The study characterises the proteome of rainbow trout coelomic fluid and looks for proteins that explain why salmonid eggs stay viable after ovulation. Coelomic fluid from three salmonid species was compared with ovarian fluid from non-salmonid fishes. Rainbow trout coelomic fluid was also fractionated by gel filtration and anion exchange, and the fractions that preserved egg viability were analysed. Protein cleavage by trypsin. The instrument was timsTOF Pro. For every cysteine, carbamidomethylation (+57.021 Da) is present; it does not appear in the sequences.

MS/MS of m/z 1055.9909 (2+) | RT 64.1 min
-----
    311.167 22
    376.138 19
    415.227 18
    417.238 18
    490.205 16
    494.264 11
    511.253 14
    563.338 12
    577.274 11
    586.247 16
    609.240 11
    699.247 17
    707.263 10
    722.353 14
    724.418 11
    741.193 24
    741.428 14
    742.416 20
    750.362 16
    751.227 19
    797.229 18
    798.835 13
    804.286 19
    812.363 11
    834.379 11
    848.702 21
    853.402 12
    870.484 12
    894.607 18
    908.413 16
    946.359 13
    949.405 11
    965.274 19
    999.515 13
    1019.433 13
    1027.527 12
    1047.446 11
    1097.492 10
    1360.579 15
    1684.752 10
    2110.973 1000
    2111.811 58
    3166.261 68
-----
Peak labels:
y5 415.227
y9 834.379
y10 +D 949.405
b6 741.428
b7 +E 870.484
b8 +E 999.515
parent 2110.973
Peptide: KVWDIVEEYDTGCTPGGGK (probable, 90%)
Chemical formula: C92H139N23O32S
Mass error: -0.2 ppm
Cleavages seen: 6 of 18
Precursor neutral mass: 2109.967 Da
Stretches of unproven order: K1-V6, T11-T14, P15-K19